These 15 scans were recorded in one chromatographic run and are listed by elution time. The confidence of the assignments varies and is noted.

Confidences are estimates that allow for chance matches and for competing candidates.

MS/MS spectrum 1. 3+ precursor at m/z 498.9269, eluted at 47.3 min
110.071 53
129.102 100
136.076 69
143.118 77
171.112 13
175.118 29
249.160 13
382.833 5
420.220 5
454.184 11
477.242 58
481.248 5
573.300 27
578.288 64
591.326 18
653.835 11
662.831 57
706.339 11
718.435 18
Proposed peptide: GLTRYPTQTGSASR (0.99)
Precursor error: +0.1 ppm
Protein: Metal-pseudopaline receptor CntO (PP_3155, Q88I46)
Taxon: Pseudomonas putida
Annotated peaks: 136.076 -> imm(Y), 143.118 -> a_2, 171.112 -> b_2, 175.118 -> y_1, 420.220 -> y_4, 477.242 -> y_5, 578.288 -> y_6, 591.326 -> b_5, 653.835 -> y_12-H2O 2+, 662.831 -> y_12 2+, 706.339 -> y_7

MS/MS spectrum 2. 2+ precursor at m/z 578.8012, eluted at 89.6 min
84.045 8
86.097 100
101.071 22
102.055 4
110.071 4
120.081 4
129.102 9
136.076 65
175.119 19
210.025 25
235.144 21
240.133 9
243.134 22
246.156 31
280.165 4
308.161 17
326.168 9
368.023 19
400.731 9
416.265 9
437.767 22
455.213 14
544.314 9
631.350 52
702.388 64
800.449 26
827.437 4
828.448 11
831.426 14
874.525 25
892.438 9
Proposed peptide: [Gln->pyro-Glu]-QTLEASQAVAR (0.99)
Precursor error: -0.5 ppm
Protein: N-succinylarginine dihydrolase (astB, Q88EI5)
Taxon: Pseudomonas putida
Annotated peaks: 84.045 -> a_1, 86.097 -> imm(L/I), 101.071 -> imm(Q), 102.055 -> imm(E), 175.119 -> y_1, 243.134 -> internal-LE, 246.156 -> y_2, 308.161 -> b_3-H2O, 326.168 -> b_3, 416.265 -> y_4, 455.213 -> b_4, 544.314 -> y_5, 631.350 -> y_6, 702.388 -> y_7, 831.426 -> y_8

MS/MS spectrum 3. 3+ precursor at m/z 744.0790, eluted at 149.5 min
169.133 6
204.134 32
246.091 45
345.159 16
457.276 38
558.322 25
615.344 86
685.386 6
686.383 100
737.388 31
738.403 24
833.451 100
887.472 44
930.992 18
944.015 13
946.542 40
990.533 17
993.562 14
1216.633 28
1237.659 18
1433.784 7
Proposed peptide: AGLKSPDKPVGSFLFAGPTGVGK (0.90)
Precursor error: -0.3 ppm
Protein: ATP-dependent serine protease (clpA, Q88FS5)
Taxon: Pseudomonas putida
Annotated peaks: 204.134 -> y_2, 457.276 -> b_5, 558.322 -> y_6, 615.344 -> y_7, 686.383 -> y_8, 738.403 -> parent-NH3 3+, 833.451 -> y_9, 887.472 -> y_18 2+, 930.992 -> y_19 2+, 946.542 -> y_10, 993.562 -> b_10, 1237.659 -> y_13, 1433.784 -> y_15

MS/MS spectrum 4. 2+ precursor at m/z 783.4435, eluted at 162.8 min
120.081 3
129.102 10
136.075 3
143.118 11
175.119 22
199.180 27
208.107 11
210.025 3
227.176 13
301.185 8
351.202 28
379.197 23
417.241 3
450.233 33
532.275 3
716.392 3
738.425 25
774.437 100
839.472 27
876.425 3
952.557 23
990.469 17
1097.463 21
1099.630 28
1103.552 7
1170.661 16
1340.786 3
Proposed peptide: QPGLAFITPQQPLR (0.50); QPGLAFLTPQQPLR (0.50)
The sequence fits with Ile and with Leu.
Annotated peaks (best match): 120.081 -> imm(F), 175.119 -> y_1, 208.107 -> b_2-H2O, 379.197 -> b_4-NH3, 450.233 -> b_5-NH3, 738.425 -> y_6, 774.437 -> parent-H2O 2+, 839.472 -> y_7, 952.557 -> y_8, 1099.630 -> y_9, 1170.661 -> y_10

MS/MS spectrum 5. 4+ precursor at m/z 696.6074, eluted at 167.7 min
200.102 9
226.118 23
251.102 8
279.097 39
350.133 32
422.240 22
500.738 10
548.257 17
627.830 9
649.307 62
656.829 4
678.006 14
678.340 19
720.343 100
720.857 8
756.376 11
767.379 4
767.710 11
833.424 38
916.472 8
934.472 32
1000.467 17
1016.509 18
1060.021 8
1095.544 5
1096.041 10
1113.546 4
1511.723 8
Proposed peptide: YHEKEAEIIAQAGAPGALTIATNMAGR (0.90)
Precursor error: -2.4 ppm
Protein: Protein translocase subunit SecA (secA, Q88N69)
Taxon: Pseudomonas putida
Annotated peaks: 200.102 -> internal-AQ, 226.118 -> internal-GAP, 500.738 -> b_8 2+, 548.257 -> y_5, 627.830 -> y_13-H2O 2+, 649.307 -> y_6, 656.829 -> b_11 2+, 720.343 -> y_7, 720.857 -> b_13 2+, 756.376 -> b_14 2+, 833.424 -> y_8, 916.472 -> y_9-H2O, 934.472 -> y_9, 1000.467 -> b_8, 1095.544 -> b_9-H2O, 1113.546 -> b_9, 1511.723 -> b_14

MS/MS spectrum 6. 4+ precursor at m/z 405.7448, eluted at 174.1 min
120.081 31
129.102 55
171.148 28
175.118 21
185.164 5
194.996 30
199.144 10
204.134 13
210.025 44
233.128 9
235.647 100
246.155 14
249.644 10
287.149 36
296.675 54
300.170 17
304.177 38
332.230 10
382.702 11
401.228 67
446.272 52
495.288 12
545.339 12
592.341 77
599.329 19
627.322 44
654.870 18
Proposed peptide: VVLDLRHELVSLAR (0.90)
Precursor error: -1.1 ppm
Protein: DNA helicase RecQ (recQ, Q88EE9)
Taxon: Pseudomonas putida
Annotated peaks: 171.148 -> a_2, 175.118 -> y_1, 199.144 -> b_2, 246.155 -> y_2, 446.272 -> y_4, 545.339 -> y_5, 654.870 -> y_11 2+

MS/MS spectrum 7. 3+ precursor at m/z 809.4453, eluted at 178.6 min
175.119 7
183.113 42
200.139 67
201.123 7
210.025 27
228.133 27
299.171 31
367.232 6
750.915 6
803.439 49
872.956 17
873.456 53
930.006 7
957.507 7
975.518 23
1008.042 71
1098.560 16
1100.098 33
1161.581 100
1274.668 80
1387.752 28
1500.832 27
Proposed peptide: QVAITDANILILGESGTGKGELAR (0.90)
Precursor error: -1.5 ppm
Protein: Alginate biosynthesis transcriptional regulatory protein AlgB (algB, Q88RJ6)
Taxon: Pseudomonas putida
Annotated peaks: 175.119 -> y_1, 200.139 -> a_2, 228.133 -> b_2, 299.171 -> b_3, 750.915 -> y_15 2+, 803.439 -> parent-H2O 3+, 957.507 -> y_19 2+, 975.518 -> y_10, 1008.042 -> y_20 2+, 1100.098 -> y_22 2+, 1161.581 -> y_12, 1274.668 -> y_13, 1387.752 -> y_14, 1500.832 -> y_15

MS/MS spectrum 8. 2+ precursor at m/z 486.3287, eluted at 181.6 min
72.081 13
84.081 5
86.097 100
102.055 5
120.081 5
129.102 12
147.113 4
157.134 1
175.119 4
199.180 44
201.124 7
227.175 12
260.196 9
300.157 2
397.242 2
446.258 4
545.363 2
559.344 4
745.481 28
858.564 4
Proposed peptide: LLSLTLLAK (0.99)
Precursor error: +0.2 ppm
Protein: Bifunctional protein PutA (putA, Q88D80)
Taxon: Pseudomonas putida
Annotated peaks: 84.081 -> imm(K-NH3), 86.097 -> imm(L/I), 129.102 -> y_1-H2O, 147.113 -> y_1, 199.180 -> a_2, 201.124 -> y_2-NH3, 227.175 -> b_2, 545.363 -> y_5, 745.481 -> y_7, 858.564 -> y_8

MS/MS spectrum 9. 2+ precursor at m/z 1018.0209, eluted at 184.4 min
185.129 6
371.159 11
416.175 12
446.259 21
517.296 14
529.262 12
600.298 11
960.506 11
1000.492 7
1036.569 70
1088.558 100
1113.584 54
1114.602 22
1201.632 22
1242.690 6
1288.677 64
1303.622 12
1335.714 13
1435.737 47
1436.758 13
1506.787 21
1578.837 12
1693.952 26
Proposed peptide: AIADSAAFSIAGGGDTLAAIDK (0.90)
Precursor error: +0.1 ppm
Protein: Phosphoglycerate kinase (pgk, Q88D64)
Taxon: Pseudomonas putida
Annotated peaks: 185.129 -> b_2, 446.259 -> y_4, 517.296 -> y_5, 529.262 -> b_6, 600.298 -> b_7, 960.506 -> y_10, 1000.492 -> b_11-H2O, 1088.558 -> y_12, 1201.632 -> y_13, 1288.677 -> y_14, 1435.737 -> y_15, 1506.787 -> y_16

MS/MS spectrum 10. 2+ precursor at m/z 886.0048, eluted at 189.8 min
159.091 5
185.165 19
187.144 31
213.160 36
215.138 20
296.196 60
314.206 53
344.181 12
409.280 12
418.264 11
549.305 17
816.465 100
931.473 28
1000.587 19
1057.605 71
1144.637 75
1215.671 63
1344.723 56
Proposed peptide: IVTIEASGIAPAVMTGLK (0.99)
Precursor error: -0.6 ppm
Protein: Xanthine phosphoribosyltransferase (xpt, Q88CB6)
Taxon: Pseudomonas putida
Annotated peaks: 185.165 -> a_2, 187.144 -> internal-TI-CO, 213.160 -> b_2, 215.138 -> internal-TI, 296.196 -> b_3-H2O, 314.206 -> b_3, 344.181 -> internal-TIE, 409.280 -> b_4-H2O, 418.264 -> y_4, 549.305 -> y_5, 816.465 -> y_8, 1000.587 -> y_10, 1057.605 -> y_11, 1144.637 -> y_12, 1215.671 -> y_13, 1344.723 -> y_14

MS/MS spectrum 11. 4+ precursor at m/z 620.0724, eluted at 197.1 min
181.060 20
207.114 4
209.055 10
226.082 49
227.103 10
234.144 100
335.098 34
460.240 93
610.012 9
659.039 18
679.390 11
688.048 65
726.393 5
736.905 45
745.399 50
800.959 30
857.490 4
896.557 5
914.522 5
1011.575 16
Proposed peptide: ENGDSFNIKDLLRPATFVPESK (0.99)
Precursor error: +0.3 ppm
Protein: Magnesium and cobalt efflux protein CorC (corC, Q88DN5)
Taxon: Pseudomonas putida
Annotated peaks: 226.082 -> b_2-H2O, 227.103 -> internal-PE, 234.144 -> y_2, 460.240 -> y_4, 610.012 -> y_16 3+, 659.039 -> y_17 3+, 679.390 -> y_12 2+, 688.048 -> y_18 3+, 726.393 -> y_19 3+, 736.905 -> y_13 2+, 745.399 -> y_20 3+, 800.959 -> y_14 2+, 857.490 -> y_15 2+, 914.522 -> y_16 2+

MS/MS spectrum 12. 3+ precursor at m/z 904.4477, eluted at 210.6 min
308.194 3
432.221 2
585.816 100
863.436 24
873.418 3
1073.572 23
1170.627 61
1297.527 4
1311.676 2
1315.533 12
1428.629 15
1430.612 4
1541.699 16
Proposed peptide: MYNDYLGHSSFILPPLPNTQFTR (0.60); something unlisted (0.40)
Annotated peaks: 308.194 -> internal-LPP, 432.221 -> y_7 2+, 585.816 -> y_10 2+, 863.436 -> y_7, 1073.572 -> y_9, 1170.627 -> y_10, 1297.527 -> b_11-H2O, 1315.533 -> b_11, 1428.629 -> b_12, 1541.699 -> b_13

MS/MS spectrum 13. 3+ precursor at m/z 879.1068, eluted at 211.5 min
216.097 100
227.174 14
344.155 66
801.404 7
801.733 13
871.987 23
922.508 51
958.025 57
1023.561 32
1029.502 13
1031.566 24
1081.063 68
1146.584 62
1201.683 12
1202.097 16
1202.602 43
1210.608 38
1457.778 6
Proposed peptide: SQQMDMATSVVQQAVGKTEVELGAK (0.90)
Precursor error: -0.3 ppm
Protein: Pyrroloquinoline quinone biosynthesis protein PqqE (PP_0367, Q88QW7)
Taxon: Pseudomonas putida
Annotated peaks: 216.097 -> b_2, 344.155 -> b_3, 871.987 -> y_17 2+, 922.508 -> y_18 2+, 958.025 -> y_19 2+, 1023.561 -> y_20 2+, 1031.566 -> y_10, 1081.063 -> y_21 2+, 1146.584 -> y_22 2+, 1201.683 -> y_12, 1202.097 -> y_23-NH3 2+, 1202.602 -> y_23-NH3 2+ 13C, 1210.608 -> y_23 2+, 1457.778 -> y_14

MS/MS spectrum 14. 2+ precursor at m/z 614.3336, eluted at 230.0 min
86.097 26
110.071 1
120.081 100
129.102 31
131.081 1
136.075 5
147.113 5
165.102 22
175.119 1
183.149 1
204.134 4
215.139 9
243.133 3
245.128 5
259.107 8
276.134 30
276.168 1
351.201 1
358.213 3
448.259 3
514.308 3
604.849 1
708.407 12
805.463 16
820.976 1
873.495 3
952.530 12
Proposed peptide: FQFPFIMAVK (0.99)
Precursor error: +0.4 ppm
Protein: 2-oxo-4-hydroxy-4-carboxy-5-ureidoimidazoline decarboxylase (pucL, Q88F12)
Taxon: Pseudomonas putida
Annotated peaks: 86.097 -> imm(L/I), 120.081 -> imm(F), 129.102 -> y_1-H2O, 147.113 -> y_1, 245.128 -> internal-FP, 259.107 -> b_2-NH3, 276.134 -> b_2, 358.213 -> internal-PFI, 448.259 -> y_4, 708.407 -> y_6, 805.463 -> y_7, 952.530 -> y_8

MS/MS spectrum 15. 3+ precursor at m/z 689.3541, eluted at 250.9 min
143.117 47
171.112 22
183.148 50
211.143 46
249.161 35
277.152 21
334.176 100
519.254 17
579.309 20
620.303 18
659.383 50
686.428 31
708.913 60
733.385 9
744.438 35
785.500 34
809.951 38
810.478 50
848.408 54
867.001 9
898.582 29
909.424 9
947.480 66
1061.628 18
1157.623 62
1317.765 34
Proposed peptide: FGVEVDYVPLVDLTGWEK (0.90)
Precursor error: -0.2 ppm
Protein: O-succinylhomoserine sulfhydrylase (metZ, Q88LD4)
Taxon: Pseudomonas putida
Annotated peaks: 519.254 -> y_4, 579.309 -> y_10 2+, 620.303 -> y_5, 733.385 -> y_6, 848.408 -> y_7, 909.424 -> b_8, 947.480 -> y_8, 1157.623 -> y_10

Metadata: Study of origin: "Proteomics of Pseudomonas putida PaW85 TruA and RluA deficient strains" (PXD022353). Sample origin: Pseudomonas putida KT2440. Conditions of this sample: strain: PaW85 (KT2440 isogenic); material: whole cells; genotype: truA deletion; medium: M9 glucose + casamino acids; time: mid-log phase. The proteins had been digested by trypsin. Mass spectrometer: LTQ Orbitrap XL.